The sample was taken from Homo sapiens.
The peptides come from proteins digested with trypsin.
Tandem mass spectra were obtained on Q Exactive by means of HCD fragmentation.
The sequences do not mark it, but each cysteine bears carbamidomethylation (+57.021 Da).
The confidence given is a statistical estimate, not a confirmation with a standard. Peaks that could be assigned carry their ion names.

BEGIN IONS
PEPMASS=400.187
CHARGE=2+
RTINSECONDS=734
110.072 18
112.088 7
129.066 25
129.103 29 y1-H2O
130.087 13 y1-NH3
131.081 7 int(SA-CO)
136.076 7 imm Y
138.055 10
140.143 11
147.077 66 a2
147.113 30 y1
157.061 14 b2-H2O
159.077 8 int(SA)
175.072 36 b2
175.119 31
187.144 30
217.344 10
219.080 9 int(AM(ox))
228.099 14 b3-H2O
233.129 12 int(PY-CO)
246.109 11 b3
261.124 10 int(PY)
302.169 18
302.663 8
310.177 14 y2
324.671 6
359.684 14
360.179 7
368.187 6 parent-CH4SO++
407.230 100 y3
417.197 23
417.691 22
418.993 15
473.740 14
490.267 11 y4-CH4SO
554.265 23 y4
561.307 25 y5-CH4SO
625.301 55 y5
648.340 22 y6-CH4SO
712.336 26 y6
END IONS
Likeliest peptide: SSAM(ox)PYK
P(correct): 0.99
Mods: oxidation on M4
Formula: C34H54N8O12S
Monoisotopic mass: 798.3582 Da
Share of listed intensity explained: 67%
Protein: Adenylosuccinate lyase (ADSL, P30566)
Protein's organism: Homo sapiens
Precursor neutral mass: 798.359 Da
Peptide ends: one end was not made by the enzyme